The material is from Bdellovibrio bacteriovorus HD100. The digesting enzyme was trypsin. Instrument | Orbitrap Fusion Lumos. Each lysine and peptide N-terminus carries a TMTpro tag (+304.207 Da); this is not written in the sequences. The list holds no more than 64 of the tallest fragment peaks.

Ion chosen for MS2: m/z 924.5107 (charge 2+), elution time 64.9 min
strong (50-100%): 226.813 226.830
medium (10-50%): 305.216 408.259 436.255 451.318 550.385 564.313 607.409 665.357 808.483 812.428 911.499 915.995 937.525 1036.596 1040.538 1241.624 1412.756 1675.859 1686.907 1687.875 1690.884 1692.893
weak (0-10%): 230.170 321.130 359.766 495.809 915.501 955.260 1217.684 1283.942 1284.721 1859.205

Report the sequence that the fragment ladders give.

A neutral mass of 1847.007 Da follows from the precursor at m/z 924.5107 with charge 2+.

Starting from water plus a proton (19.018), the y series reads from the C-terminus:
y1 451.318: +432.300 = K(+304.21)
y2 550.385: +99.067 = V
y3 607.409: +57.024 = G
y5 808.483: +201.074 = perhaps N + S (order unknown)
y6 937.525: +129.042 = E
y7 1036.596: +99.071 = V
y9 1284.721: +248.125 = perhaps F + T (order unknown)
Mass difference, last y ion to MH+: 563.29 = perhaps M + Q, after taking off the terminal +304.21 (order unknown)

b series, N-terminal end first, starting from the mass of a proton (1.007):
b1 436.255: +435.248 = M with the terminal +304.21
b2 564.313: +128.058 = Q
b3 665.357: +101.044 = T
b4 812.428: +147.071 = F
b5 911.499: +99.071 = V
b6 1040.538: +129.039 = E
b8 1241.624: +201.086 = perhaps N + S (order unknown)
Spacing between the final b ion and MH+ minus water: 588.38 = a stretch of undetermined residues

From these steps alone: MQTFVE[201.086]GVK.

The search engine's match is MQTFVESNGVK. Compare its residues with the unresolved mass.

The gap of 201.086 is SN, calculated 201.075.
Whole peptide: calculated 1847.011 Da, measured 1847.007.

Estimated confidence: near certain, 99%
Matched peaks: 305.216 = tag ion, 408.259 = a1, 436.255 = b1, 451.318 = y1, 550.385 = y2, 564.313 = b2, 607.409 = y3, 665.357 = b3, 808.483 = y5, 812.428 = b4, 911.499 = b5, 915.501 = prec-H2O++, 915.995 = prec-NH3++, 937.525 = y6, 1036.596 = y7, 1040.538 = b6, 1241.624 = b8, 1284.721 = y9, 1412.756 = y10